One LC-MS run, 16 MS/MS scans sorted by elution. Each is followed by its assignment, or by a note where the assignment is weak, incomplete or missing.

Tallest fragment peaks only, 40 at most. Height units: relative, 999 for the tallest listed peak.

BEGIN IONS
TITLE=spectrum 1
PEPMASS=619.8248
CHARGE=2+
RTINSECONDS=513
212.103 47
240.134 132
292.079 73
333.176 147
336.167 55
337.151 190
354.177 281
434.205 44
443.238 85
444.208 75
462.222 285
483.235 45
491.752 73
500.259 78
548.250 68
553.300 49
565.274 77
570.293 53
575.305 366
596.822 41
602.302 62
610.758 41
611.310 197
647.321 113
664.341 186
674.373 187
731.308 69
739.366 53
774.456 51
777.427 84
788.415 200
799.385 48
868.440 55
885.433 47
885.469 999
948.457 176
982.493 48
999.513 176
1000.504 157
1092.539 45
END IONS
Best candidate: [-18.0106]-EKNPNVIEGEK
Conf.: moderate
Annotated peaks: 333.176 -> y3 +GEK; 462.222 -> y4 +E; 575.305 -> y5 +I; 674.373 -> y6 +V; 788.415 -> y7 +N; 885.469 -> y8 +P; 443.238 -> y8++; 999.513 -> y9 +N; 500.259 -> y9++; 240.134 -> b2 +[-18.0106]-EK; 354.177 -> b3 +N; 565.274 -> b5 +PN; 664.341 -> b6 +V; 777.427 -> b7 +I; 1092.539 -> b10 +EGE; 444.208 -> y4-H2O; 868.440 -> y8-NH3; 982.493 -> y9-NH3; 336.167 -> b3-H2O; 337.151 -> b3-NH3; 434.205 -> b4-NH3; 548.250 -> b5-NH3; 647.321 -> b6-NH3; 611.310 -> precursor-NH3++; 212.103 -> internal NP; 553.300 -> internal PNVIE

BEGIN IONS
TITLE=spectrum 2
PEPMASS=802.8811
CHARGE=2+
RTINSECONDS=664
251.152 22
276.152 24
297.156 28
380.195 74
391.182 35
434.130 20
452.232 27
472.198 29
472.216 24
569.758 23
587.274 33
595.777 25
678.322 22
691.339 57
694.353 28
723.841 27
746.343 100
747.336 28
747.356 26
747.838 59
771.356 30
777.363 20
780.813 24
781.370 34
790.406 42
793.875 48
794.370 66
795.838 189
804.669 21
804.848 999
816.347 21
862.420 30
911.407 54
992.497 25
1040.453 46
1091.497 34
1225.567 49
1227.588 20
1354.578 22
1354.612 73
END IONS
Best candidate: IHEK[+57.0215]EEEFETTR
Conf.: low
Annotated peaks: 911.407 -> y7; 1040.453 -> y8 +E; 1225.567 -> y9 +K[+57.0215]; 1354.612 -> y10 +E; 746.343 -> y11++ +H; 251.152 -> b2 +IH; 380.195 -> b3 +E; 694.353 -> b5 +K[+57.0215]E; 793.875 -> precursor-H2O++; 794.370 -> precursor-NH3++

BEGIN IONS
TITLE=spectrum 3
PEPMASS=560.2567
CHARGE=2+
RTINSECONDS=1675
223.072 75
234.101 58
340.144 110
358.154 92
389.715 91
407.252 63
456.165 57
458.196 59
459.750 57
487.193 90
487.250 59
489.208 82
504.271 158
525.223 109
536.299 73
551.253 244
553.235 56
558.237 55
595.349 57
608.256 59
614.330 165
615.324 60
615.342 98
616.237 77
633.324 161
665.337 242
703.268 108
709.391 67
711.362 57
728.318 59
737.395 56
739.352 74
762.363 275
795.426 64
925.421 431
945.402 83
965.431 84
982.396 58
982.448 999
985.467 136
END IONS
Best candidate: HGYEESLER
Conf.: very high
Modifications: none; Formula: C47H70N14O18; Theoretical neutral mass: 1118.4993 Da; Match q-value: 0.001
Annotated peaks: 504.271 -> y4; 633.324 -> y5 +E; 762.363 -> y6 +E; 925.421 -> y7 +Y; 982.448 -> y8 +G; 358.154 -> b3 +HGY; 487.193 -> b4 +E; 616.237 -> b5 +E; 703.268 -> b6 +S; 945.402 -> b8 +LE; 487.250 -> y4-NH3; 965.431 -> y8-NH3; 340.144 -> b3-H2O; 551.253 -> precursor-H2O++

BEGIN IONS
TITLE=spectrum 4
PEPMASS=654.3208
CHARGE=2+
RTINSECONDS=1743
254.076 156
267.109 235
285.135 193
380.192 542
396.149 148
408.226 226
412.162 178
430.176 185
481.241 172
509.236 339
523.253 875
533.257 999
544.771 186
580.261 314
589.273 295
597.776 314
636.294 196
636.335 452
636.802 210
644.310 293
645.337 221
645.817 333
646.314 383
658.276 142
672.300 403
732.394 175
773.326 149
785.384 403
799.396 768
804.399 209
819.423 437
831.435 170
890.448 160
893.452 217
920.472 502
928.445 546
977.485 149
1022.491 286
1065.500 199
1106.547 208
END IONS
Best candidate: LEHEYIN[+0.9840]NFK
Conf.: high
Modifications: deamidation on N7; Formula: C60H86N14O19; Theoretical neutral mass: 1306.6194 Da; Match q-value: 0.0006
Annotated peaks: 408.226 -> y3 +NFK; 523.253 -> y4 +N[+0.9840]; 636.335 -> y5 +I; 799.396 -> y6 +Y; 928.445 -> y7 +E; 1065.500 -> y8 +H; 533.257 -> y8++; 597.776 -> y9++ +E; 380.192 -> b3 +LEH; 509.236 -> b4 +E; 672.300 -> b5 +Y; 785.384 -> b6 +I; 481.241 -> a4; 267.109 -> internal EH; 396.149 -> internal EHE; 412.162 -> internal HEY-H2O; 430.176 -> internal HEY

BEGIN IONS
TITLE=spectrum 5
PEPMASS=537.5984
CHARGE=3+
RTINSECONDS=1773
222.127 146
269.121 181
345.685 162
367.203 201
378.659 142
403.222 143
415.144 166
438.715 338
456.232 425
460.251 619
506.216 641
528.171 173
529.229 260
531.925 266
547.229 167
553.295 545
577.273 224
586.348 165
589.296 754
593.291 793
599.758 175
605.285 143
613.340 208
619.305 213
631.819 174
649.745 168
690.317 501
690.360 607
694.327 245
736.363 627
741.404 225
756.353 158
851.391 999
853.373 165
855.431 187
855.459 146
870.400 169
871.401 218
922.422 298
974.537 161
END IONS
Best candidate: QLE[-18.0106]FLQNYHSGHR
Conf.: very low
Annotated peaks: 456.232 -> y4; 593.291 -> y5 +H; 756.353 -> y6 +Y; 870.400 -> y7 +N; 613.340 -> b5; 741.404 -> b6 +Q; 855.431 -> b7 +N; 853.373 -> y7-NH3; 531.925 -> precursor-NH3+++

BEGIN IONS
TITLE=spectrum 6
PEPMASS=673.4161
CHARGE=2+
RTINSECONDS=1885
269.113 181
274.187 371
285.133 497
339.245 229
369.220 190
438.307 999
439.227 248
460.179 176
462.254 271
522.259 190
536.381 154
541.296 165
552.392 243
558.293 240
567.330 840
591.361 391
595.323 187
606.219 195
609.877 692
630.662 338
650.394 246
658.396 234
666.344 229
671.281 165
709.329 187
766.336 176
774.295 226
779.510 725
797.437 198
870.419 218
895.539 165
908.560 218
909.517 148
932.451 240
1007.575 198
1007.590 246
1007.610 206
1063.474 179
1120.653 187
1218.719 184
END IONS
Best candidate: no reliable match

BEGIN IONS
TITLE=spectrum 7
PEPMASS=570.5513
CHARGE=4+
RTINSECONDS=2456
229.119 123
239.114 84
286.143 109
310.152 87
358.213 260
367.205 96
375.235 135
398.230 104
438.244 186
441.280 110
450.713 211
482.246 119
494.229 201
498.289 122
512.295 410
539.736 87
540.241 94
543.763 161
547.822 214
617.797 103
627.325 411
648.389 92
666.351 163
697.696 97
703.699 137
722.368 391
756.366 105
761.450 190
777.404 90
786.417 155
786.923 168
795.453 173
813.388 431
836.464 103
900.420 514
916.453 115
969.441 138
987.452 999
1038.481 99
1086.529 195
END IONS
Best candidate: GVDIAIHKPLFVSSGEDHTVR selected as M+2
Conf.: high
Modifications: none; Formula: C101H161N29O31; Theoretical neutral mass: 2276.1913 Da; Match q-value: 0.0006
Annotated peaks: 375.235 -> y3 +TVR; 512.295 -> y4 +H; 627.325 -> y5 +D; 756.366 -> y6 +E; 813.388 -> y7 +G; 900.420 -> y8 +S; 450.713 -> y8++; 987.452 -> y9 +S; 494.229 -> y9++; 1086.529 -> y10 +V; 543.763 -> y10++; 722.368 -> y13++ +PLF; 786.417 -> y14++ +K; 358.213 -> y3-NH3; 969.441 -> y9-H2O; 777.404 -> y14-H2O++; 229.119 -> internal DI; 239.114 -> internal HT; 786.923 -> y14++ isotope

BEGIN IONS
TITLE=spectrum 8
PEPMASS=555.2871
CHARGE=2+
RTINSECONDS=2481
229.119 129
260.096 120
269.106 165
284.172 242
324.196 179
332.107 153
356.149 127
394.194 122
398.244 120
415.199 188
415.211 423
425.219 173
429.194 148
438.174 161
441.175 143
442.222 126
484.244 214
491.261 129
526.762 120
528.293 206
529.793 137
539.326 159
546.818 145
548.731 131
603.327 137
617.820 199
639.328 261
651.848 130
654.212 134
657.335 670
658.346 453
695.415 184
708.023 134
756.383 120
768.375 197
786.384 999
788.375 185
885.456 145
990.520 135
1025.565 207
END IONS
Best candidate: [-18.0106]-ELVEELMHK
Conf.: moderate
Annotated peaks: 284.172 -> y2 +HK; 415.211 -> y3 +M; 528.293 -> y4 +L; 657.335 -> y5 +E; 786.384 -> y6 +E; 885.456 -> y7 +V; 324.196 -> b3 +[-18.0106]-ELV; 639.328 -> y5-H2O; 768.375 -> y6-H2O; 491.261 -> y8-NH3++; 229.119 -> internal VE; 269.106 -> internal MH

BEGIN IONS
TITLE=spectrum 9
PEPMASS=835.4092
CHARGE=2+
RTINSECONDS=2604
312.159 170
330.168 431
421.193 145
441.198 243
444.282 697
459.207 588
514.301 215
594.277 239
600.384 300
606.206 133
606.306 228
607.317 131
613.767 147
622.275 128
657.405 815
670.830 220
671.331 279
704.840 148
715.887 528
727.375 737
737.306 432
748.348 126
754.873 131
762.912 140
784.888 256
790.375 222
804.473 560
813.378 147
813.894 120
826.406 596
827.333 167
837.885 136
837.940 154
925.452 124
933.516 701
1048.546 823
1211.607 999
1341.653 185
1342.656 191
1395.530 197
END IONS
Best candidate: no reliable match

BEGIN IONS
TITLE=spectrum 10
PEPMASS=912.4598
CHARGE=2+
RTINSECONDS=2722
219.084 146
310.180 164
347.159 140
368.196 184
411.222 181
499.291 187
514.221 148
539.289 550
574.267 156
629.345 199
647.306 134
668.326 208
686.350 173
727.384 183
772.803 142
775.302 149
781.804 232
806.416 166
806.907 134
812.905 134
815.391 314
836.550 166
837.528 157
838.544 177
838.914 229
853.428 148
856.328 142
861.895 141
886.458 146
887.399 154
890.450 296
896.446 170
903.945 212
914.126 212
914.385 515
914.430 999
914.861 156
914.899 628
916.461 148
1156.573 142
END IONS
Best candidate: TREEGLEVELEQTYK
Conf.: low
Annotated peaks: 310.180 -> y2 +YK; 411.222 -> y3 +T; 539.289 -> y4 +Q; 668.326 -> y5 +E; 686.350 -> b6; 815.391 -> b7 +E; 1156.573 -> b10 +VEL; 853.428 -> y14-NH3++; 896.446 -> b8-H2O; 903.945 -> precursor-NH3++

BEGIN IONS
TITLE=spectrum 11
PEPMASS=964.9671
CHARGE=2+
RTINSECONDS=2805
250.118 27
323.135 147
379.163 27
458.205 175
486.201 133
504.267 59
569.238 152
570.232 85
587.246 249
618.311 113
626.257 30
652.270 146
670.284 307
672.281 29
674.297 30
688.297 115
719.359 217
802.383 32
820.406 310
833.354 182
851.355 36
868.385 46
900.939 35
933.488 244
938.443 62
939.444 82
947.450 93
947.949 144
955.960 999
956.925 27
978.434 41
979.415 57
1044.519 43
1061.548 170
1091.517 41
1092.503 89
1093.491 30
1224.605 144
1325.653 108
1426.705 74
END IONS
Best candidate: none found

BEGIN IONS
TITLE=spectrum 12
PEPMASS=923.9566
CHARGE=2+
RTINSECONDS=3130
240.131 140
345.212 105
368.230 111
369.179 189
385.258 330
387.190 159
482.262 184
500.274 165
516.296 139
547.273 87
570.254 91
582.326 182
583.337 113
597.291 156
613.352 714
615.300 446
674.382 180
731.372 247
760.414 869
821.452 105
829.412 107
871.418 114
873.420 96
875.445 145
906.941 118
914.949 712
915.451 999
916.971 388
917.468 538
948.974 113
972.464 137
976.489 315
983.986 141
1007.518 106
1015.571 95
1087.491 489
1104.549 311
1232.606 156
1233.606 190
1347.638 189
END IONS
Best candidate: unidentified

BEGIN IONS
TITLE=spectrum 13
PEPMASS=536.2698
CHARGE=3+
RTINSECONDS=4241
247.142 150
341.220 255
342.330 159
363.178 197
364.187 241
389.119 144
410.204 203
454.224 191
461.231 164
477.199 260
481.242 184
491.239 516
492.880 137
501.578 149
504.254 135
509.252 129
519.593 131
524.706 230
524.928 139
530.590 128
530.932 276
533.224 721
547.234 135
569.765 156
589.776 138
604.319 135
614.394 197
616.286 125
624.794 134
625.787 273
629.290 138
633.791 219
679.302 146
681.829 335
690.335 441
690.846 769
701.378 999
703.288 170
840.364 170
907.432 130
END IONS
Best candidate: NLIAINQDPLGAMGR and an aluminium ion in place of three protons (+23.958 Da), position not fixed by the fragments
Conf.: high
Annotated peaks: 363.178 -> y3 +MGR; 491.239 -> y5 +GA; 604.319 -> y6 +L; 701.378 -> y7 +P; 840.364 -> y8 +D[+23.9581]; 633.791 -> y12++; 690.335 -> y13++ +I; 341.220 -> b3 +NLI; 533.224 -> y10-NH3++; 624.794 -> y12-H2O++; 681.829 -> y13-NH3++; 530.590 -> precursor-NH3+++

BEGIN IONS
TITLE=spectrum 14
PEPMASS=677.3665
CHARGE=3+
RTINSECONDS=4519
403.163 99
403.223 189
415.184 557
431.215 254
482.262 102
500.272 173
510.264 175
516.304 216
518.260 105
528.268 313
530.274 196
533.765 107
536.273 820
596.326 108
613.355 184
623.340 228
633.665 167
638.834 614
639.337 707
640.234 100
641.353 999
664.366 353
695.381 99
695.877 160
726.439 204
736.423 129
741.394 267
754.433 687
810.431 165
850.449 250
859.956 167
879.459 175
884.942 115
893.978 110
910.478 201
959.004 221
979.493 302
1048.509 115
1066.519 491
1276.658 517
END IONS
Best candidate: unknown

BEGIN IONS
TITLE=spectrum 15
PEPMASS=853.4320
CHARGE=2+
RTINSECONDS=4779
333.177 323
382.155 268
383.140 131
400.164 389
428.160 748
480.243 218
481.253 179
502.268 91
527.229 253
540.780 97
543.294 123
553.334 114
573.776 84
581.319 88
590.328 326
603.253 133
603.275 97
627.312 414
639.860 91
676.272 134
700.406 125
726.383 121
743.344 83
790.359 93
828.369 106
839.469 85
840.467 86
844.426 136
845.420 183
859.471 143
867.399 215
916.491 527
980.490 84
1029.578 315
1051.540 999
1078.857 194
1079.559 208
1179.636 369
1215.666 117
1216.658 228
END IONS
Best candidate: C[+57.0215]D[-18.0106]GIVKPDIVFFGEK
Conf.: high
Modifications: carbamidomethylation on C1 and dehydration on D2; Formula: C79H120N18O22S; Theoretical neutral mass: 1704.8545 Da; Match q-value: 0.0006
Annotated peaks: 333.177 -> y3 +GEK; 480.243 -> y4 +F; 627.312 -> y5 +F; 726.383 -> y6 +V; 839.469 -> y7 +I; 1051.540 -> y9 +PD; 1179.636 -> y10 +K; 590.328 -> y10++; 639.860 -> y11++ +V; 428.160 -> b4; 527.229 -> b5 +V; 867.399 -> b8 +KPD; 980.490 -> b9 +I; 1079.559 -> b10 +V; 581.319 -> y10-H2O++; 400.164 -> a4; 844.426 -> precursor-H2O++; 840.467 -> y7 isotope

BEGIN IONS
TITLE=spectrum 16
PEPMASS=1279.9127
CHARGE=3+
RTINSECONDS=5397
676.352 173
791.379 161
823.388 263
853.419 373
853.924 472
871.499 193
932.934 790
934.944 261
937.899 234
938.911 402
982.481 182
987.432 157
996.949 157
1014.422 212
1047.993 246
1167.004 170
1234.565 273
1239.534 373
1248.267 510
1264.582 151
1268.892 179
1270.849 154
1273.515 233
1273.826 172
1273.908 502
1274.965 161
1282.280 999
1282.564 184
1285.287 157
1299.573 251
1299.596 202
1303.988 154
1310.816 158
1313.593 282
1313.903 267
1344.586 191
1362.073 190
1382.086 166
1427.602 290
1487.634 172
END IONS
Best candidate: TGHDIEAVDFETSEDVEVC[+57.0215]PTFDAM[+57.0215]NLNENLLR
Conf.: very low
Close rivals: TGHDIEAVDFETSEDVEVC[+57.0215]PTFD[+57.0215]AMNLNENLLR (very low)
The doubt is over which residue is modified.
Annotated peaks for the leading candidate: 871.499 -> y7; 932.934 -> y15++; 823.388 -> b8; 937.899 -> b17++; 987.432 -> b18++ +V; 1273.908 -> precursor-H2O+++

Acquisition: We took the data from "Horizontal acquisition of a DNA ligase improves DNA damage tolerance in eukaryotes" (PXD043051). Organism of origin: Adineta vaga. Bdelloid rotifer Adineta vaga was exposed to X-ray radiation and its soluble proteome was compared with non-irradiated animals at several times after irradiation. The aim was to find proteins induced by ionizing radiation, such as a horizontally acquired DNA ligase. Recorded for this sample: material: whole animal soluble protein extract. Protease used: trypsin. Instrument of acquisition: timsTOF Pro.